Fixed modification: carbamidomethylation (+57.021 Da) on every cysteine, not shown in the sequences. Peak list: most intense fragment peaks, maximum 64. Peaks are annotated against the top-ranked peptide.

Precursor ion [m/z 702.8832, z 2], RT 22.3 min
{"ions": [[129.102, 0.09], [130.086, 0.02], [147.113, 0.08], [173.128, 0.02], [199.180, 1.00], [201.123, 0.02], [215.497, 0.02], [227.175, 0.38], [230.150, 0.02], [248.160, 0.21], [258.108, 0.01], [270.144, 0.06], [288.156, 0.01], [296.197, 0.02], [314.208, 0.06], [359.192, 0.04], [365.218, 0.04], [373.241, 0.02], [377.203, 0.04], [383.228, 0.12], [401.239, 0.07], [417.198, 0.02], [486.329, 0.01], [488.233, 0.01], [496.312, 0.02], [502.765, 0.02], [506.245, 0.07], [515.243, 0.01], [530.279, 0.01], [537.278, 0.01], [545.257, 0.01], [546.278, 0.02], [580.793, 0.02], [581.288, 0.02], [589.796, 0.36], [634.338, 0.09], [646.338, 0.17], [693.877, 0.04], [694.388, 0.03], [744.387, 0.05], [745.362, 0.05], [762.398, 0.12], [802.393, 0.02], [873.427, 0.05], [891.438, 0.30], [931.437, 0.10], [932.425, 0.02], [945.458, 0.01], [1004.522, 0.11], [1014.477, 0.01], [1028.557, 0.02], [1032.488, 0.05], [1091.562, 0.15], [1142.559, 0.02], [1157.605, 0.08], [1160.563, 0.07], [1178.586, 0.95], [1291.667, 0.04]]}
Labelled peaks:
- y1-18, 129.102
- y1-17, 130.086
- y1, 147.113
- int IS-28, 173.128
- a2, 199.180
- int IS, 201.123
- b2, 227.175
- y2-18, 230.150
- y2, 248.160
- int EQ, 258.108
- int ISS-18, 270.144
- int ISS, 288.156
- b3-18, 296.197
- b3, 314.208
- y3-18, 359.192
- a4, 373.241
- y3, 377.203
- b4-18, 383.228
- b4, 401.239
- int SSIE, 417.198
- y4-18, 488.233
- b5-18, 496.312
- y8(2+), 502.765
- y4, 506.245
- int EQKE, 515.243
- y9-18(2+), 537.278
- y9(2+), 546.278
- y10-18(2+), 580.793
- y10-17(2+), 581.288
- y10(2+), 589.796
- y5, 634.338
- y11(2+), 646.338
- parent-18(2+), 693.877
- y6-18, 744.387
- y6-17, 745.362
- y6, 762.398
- y7-18, 873.427
- y7, 891.438
- y8, 1004.522
- b9, 1028.557
- y9, 1091.562
- b10, 1157.605
- y10-18, 1160.563
- y10, 1178.586
- y11, 1291.667
Possible sequences:
#1 IISSIEQKEETK (0.99)
Modified residues: none
Formula: C60H105N15O23
Precursor error: +0.8 ppm
Protein: 14-3-3 protein epsilon (100114066, A0A7M7H8P9)
Species: Nasonia vitripennis

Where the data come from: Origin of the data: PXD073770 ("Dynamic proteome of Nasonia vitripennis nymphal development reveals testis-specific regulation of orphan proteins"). The sample was sourced from Nasonia vitripennis. Protease: trypsin. These spectra were measured on Q Exactive HF.